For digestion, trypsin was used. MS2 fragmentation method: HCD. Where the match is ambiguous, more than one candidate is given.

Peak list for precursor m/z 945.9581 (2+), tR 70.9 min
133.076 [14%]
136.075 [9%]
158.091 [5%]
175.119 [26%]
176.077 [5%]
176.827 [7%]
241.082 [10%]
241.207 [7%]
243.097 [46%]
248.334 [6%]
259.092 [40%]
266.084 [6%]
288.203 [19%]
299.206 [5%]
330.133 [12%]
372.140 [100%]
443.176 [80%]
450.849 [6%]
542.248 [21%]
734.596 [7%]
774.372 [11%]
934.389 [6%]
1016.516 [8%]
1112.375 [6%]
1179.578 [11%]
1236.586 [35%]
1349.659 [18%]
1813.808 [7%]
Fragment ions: 136.075 = immonium Y, 158.091 = y1-NH3, 175.119 = y1, 241.082 = internal EE-H2O, 243.097 = b2, 259.092 = internal EE, 288.203 = y2, 372.140 = b3, 443.176 = b4, 542.248 = b5, 774.372 = y6, 1179.578 = y9, 1236.586 = y10, 1349.659 = y11
Interpretation: (ac)-AEEAVLGYLENNEEIR
Match probability: 99%
Mods: acetylation on the N-terminus; Precursor error: +0.5 ppm; Explained intensity: 81%; Measured neutral mass: 1889.902 Da